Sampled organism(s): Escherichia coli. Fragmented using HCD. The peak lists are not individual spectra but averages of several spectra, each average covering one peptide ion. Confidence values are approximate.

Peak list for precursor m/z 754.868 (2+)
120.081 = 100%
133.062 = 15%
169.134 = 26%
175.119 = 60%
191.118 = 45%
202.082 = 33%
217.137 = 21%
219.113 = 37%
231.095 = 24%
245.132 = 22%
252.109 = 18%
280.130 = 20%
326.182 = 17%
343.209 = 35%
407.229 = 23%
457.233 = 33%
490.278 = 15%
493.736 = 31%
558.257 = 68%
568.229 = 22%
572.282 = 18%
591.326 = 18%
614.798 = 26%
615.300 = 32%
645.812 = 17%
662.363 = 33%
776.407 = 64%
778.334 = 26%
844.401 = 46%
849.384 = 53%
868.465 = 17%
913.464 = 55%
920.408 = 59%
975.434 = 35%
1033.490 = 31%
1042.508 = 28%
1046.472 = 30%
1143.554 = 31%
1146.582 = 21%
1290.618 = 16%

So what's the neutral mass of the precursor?
1507.721 Da [(m/z − 1.00728) × 2].

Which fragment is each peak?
{"175.119": "y1", "343.209": "y3", "490.278": "y4", "591.326": "y5", "662.363": "y6", "776.407": "y7", "913.464": "y8", "457.233": "y8(2+)", "1042.508": "y9", "1143.554": "y10", "572.282": "y10(2+)", "1290.618": "y11", "645.812": "y11(2+)", "219.113": "b2", "326.182": "y3-NH3", "191.118": "a2", "217.137": "int(FP-CO)", "231.095": "int(TE)", "245.132": "int(FP)", "252.109": "int(HN)", "120.081": "immonium F"}

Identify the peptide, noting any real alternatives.
AFFTEHNATFPAR
How sure: firm

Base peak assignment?
The m/z 120.081 peak is immonium F, meaning the immonium ion of phenylalanine.

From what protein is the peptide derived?
2-iminobutanoate/2-iminopropanoate deaminase (ridA, P0AF93), residues 93 to 105.

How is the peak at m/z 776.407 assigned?
Ion y7 is the peak at m/z 776.407: the last 7 residues (NATFPAR), charge 1+.